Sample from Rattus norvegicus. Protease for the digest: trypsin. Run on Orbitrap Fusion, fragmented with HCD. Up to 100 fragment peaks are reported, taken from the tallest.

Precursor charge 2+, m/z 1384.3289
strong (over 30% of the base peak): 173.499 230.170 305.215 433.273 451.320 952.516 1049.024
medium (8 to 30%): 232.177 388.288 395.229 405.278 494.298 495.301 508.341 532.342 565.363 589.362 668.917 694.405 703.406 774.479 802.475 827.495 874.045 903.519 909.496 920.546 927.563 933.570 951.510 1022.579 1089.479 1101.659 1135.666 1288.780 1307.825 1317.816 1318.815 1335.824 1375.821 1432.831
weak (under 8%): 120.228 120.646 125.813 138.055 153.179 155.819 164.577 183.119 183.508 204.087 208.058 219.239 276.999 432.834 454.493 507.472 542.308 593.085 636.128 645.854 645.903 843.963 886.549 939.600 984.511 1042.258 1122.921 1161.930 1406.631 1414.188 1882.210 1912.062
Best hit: (tmtpro)-QVGNVTK(tmtpro)PTVIISQEGGK(tmtpro)
Probability: 0.99
Mods: a TMTpro tag on the N-terminus, a TMTpro tag on K7 and a TMTpro tag on K18
Monoisotopic mass: 2766.6425 Da
Precursor error: +0.3 ppm
Bond coverage: 14 of 17
Source protein: Fatty acid-binding protein, brain (Fabp7, P55051)
Protein positions: 32-49
Order not shown by the fragments: P8-V10, S13-Q14
Peak labels: whole tag at 305.215, a1 at 405.278, b1 at 433.273, y1 at 451.320, y2 at 508.341, b2 at 532.342, y3 at 565.363, b3 at 589.362, y4 at 694.405, b4 at 703.406, a5 at 774.479, b5 at 802.475, b6 at 903.519, y6 at 909.496, y7 at 1022.579, y8 at 1135.666, a7 at 1307.825, b7-H2O at 1317.816, b7-H2O iso1 at 1318.815, b7 at 1335.824, p-NH3++ at 1375.821, y11 at 1432.831